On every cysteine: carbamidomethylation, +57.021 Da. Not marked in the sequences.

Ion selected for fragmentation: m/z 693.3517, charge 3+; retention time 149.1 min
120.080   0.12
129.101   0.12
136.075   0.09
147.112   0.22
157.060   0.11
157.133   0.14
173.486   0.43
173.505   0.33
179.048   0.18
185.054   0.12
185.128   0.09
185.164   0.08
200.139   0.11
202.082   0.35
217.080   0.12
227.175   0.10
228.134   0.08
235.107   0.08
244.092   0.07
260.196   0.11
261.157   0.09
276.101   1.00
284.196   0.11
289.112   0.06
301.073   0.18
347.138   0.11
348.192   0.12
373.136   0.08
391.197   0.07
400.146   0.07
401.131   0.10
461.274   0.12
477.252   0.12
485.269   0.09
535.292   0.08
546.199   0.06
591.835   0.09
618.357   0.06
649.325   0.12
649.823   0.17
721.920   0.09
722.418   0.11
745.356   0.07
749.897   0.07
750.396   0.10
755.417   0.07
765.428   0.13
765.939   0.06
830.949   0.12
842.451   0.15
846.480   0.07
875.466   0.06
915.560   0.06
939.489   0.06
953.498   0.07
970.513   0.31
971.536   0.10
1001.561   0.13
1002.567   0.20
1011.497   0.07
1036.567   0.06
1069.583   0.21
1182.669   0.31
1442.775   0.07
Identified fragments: 147.112 (y1 +K), 260.196 (y2 +L), 618.357 (y5 +MNL), 755.417 (y6 +H), 842.451 (y7 +S), 970.513 (y8 +Q), 1069.583 (y9 +V), 535.292 (y9^2), 1182.669 (y10 +L), 591.835 (y10^2), 721.920 (y12^2 +FI), 765.428 (y13^2 +S), 830.949 (y14^2 +M), 202.082 (b2 +SN), 289.112 (b3 +S), 129.101 (y1-18), 953.498 (y8-17), 477.252 (y8-17^2), 185.054 (b2-17), 400.146 (b4-18), 401.131 (b4-17), 348.192 (SFI internal), 461.274 (SFIL internal), 120.080 (immonium F), 722.418 (y12^2 13C)
Assignment: SNSEMSFILVQSHMNLLK (confident)
Modified residues: none; Precursor mass error: -0.2 ppm; Backbone bonds with an ion: 13 of 17; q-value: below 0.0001; From protein: E3 ubiquitin-protein ligase RNF213 (Rnf213, E9Q555); Species: Mus musculus; Stretches of unproven order: S1-N2, F7-I8, M14-L16

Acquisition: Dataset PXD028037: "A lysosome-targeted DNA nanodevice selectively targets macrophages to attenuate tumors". The sample was taken from Mus musculus. Proteolytic enzyme: trypsin. Instrument: Orbitrap Fusion Lumos (fragmentation by HCD).